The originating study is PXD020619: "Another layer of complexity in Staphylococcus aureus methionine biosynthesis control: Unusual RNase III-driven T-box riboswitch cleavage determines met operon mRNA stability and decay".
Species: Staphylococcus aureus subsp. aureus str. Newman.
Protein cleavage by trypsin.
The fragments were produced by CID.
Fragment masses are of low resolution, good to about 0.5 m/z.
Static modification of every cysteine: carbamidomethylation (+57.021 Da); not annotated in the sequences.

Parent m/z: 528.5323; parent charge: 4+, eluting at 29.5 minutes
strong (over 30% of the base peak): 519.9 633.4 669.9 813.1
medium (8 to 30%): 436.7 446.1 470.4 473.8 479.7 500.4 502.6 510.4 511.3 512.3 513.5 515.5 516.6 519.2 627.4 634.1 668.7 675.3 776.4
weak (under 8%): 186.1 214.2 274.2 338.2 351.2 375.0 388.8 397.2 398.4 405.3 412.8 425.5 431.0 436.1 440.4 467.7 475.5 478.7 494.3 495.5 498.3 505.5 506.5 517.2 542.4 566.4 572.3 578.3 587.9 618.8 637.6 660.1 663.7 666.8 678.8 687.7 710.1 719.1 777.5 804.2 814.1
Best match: NVHK[+8.0142]PSGAK[+8.0142]PGFVTYDNQK[+8.0142] (0.99)
Formula: C75[13C]18H143N21[15N]6O28
Calculated monoisotopic mass: 2110.1022 Da
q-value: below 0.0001
Protein's organism: Staphylococcus aureus
Precursor neutral mass: 2110.100 Da
Residues whose order the peaks leave open: N1-V2, P5-V13, N17-K19
Labelled peaks: b2+ at 214.2 | b3+ at 351.2 | y3+ at 397.2 | b13+++ at 446.1 | b4-NH3+ at 470.4 | b14+++ at 479.7 | y4+ at 512.3 | y4+ 13C at 513.5 | y17+++ at 633.4 | b13++ at 668.7 | y5+ at 675.3 | b14++ at 719.1 | y6+ at 776.4 | y6+ 13C at 777.5 | y15++ at 813.1